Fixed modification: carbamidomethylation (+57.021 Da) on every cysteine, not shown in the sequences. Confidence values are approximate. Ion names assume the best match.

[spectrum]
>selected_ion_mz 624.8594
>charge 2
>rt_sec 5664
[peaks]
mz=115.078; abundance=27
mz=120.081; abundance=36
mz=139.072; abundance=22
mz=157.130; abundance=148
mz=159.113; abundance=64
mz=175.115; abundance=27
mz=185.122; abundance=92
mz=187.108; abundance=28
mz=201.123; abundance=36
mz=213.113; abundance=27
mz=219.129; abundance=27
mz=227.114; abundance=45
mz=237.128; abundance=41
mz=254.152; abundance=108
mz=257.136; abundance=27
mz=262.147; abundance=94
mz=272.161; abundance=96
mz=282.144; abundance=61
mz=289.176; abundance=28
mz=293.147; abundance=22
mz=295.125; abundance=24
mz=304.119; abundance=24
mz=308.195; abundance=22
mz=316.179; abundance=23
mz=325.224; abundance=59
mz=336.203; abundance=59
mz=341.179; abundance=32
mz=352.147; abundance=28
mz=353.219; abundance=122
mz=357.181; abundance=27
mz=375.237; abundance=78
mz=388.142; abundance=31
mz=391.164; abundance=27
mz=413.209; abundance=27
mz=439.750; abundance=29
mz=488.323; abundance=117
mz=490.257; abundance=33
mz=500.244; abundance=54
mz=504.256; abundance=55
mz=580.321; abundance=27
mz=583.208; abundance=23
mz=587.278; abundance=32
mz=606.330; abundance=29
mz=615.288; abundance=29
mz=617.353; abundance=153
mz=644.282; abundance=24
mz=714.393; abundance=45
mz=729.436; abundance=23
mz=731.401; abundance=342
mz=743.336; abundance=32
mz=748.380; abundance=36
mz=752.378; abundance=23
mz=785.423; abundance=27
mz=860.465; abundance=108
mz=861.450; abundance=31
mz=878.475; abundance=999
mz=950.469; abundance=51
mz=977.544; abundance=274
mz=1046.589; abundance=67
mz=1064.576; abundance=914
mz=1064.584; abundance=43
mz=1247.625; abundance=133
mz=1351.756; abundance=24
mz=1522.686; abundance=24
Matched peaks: 262.147 y2 +SR; 375.237 y3 +L; 488.323 y4 +I; 617.353 y5 +E; 731.401 y6 +N; 878.475 y7 +F; 977.544 y8 +V; 1064.576 y9 +S; 272.161 b3 +ALS; 860.465 y7-18; 861.450 y7-17; 580.321 y10-18^2; 254.152 b3-18; 353.219 b4-18; 159.113 int. SV-28; 187.108 int. SV; 201.123 int. LS; 391.164 int. FNE; 120.081 immonium F
Suggested sequence: ALSVFNEILSR
Confidence in the match: secure, 99%
Next best: none in contention
Monoisotopic mass: 1247.6874 Da
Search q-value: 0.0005
Neutral mass: 1247.704 Da
Order taken from the database: A1-L2, S10-R11

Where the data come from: Species of origin: Arabidopsis thaliana. Protease used: trypsin. Instrument of acquisition: TripleTOF 5600.